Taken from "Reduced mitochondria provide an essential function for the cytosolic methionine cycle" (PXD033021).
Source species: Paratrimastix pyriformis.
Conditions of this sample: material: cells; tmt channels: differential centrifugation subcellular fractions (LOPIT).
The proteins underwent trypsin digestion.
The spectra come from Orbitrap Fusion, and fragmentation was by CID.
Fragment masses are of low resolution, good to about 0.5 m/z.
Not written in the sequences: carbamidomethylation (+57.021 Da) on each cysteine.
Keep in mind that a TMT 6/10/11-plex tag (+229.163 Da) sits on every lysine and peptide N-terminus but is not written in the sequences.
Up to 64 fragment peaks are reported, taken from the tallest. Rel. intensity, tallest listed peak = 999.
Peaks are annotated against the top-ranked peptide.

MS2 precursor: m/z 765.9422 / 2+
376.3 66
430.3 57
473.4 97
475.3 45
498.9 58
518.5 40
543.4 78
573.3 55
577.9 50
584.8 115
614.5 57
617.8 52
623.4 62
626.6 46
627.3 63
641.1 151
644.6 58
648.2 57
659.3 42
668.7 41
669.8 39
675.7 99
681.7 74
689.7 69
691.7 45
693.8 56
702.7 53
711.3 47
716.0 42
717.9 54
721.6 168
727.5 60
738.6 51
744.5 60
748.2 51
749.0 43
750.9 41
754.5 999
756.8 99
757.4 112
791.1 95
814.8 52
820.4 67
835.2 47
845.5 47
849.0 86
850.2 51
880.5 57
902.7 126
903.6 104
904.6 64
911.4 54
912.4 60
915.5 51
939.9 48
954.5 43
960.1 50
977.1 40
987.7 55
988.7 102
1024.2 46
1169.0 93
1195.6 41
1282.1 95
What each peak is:
* 988.7 = y10
* 727.5 = b5
* 939.9 = b7
* 1169.0 = b10
* 1282.1 = b11
* 473.4 = y5-H2O
* 757.4 = precursor-H2O(2+)
Peptide call: LTVPSVLTGALCA
Confidence in the match: 0.70
Competing matches: n/a
Precursor neutral mass: 1529.870 Da